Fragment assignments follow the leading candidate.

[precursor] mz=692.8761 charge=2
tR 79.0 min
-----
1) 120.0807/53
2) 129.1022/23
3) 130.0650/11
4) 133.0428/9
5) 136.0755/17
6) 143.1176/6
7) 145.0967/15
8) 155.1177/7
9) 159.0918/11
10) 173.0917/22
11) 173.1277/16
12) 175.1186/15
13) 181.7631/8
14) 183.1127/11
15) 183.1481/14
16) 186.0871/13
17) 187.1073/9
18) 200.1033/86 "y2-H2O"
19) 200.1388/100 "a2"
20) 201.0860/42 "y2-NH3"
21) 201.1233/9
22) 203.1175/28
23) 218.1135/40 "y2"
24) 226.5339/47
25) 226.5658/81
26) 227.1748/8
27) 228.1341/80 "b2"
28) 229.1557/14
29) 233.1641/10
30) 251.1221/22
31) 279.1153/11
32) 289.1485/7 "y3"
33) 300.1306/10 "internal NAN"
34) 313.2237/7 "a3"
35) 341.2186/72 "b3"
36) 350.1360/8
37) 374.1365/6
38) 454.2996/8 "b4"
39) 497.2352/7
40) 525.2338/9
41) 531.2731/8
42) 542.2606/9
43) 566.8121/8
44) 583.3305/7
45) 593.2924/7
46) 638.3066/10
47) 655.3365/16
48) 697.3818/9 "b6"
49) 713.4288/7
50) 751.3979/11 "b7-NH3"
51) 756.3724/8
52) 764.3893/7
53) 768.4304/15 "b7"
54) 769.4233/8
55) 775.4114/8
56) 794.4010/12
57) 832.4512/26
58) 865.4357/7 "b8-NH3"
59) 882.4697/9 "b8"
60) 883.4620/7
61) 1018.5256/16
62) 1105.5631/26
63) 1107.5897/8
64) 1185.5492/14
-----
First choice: NLILENANITAQA
How sure: confident
Mods: none; Calculated mass: 1383.7358 Da; Error: +1.3 ppm; Bond coverage: 8 of 12; Observed mass: 1383.738 Da

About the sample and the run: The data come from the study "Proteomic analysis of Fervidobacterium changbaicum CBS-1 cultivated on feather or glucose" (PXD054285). The sample was sourced from Fervidobacterium changbaicum. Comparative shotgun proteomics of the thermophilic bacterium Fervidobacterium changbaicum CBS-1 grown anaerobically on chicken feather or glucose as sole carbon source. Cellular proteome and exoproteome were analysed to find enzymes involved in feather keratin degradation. Sample details: strain: CBS-1; genome: CP026721. Protease used: trypsin. The data come from Orbitrap Exploris 480.